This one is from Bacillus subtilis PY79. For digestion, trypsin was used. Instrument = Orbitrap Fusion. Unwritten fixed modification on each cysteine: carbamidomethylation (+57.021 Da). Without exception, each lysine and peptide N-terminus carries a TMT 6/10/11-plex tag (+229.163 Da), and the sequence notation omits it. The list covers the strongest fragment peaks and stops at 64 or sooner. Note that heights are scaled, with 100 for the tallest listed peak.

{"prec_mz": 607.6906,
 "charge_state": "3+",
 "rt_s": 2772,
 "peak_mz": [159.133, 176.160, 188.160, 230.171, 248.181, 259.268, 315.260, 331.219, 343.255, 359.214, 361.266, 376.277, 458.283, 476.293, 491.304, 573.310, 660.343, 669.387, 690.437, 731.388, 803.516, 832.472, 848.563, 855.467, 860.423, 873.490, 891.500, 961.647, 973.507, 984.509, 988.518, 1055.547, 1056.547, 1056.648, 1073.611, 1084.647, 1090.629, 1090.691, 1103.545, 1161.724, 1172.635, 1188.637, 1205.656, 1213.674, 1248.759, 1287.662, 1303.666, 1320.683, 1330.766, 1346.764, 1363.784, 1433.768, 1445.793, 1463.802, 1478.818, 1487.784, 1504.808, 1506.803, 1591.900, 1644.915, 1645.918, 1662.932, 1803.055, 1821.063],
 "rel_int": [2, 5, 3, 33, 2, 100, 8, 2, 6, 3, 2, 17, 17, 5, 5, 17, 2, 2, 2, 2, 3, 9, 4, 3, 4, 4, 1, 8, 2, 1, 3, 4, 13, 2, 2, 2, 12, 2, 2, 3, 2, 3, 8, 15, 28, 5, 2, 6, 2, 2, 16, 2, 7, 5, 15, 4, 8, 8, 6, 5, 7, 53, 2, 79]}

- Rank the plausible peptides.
  IN[Deamidated]N[Deamidated]SAELKDK, firm

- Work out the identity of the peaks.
  tag ion 230.171 | a1 315.260 | b1 343.255 | y1 376.277 | b2 458.283 | y2 491.304 | b3 573.310 | b4 660.343 | y3 848.563 | b6 860.423 | y4 961.647 | b7 973.507 | y5 1090.691 | y6 1161.724 | y7 1248.759 | b8 1330.766 | y8-NH3 1346.764 | y8 1363.784 | b9 1445.793 | y9 1478.818 | parent 1821.063

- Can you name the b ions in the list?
  b1, b2, b3, b4, b6, b7, b8 and b9.

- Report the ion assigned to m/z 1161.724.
  At m/z 1161.724 the ion is y6, which denotes the last 6 residues (AELKDK), charge 1+.

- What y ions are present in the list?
  y1, y2, y3, y4, y5, y6, y7, y8 and y9.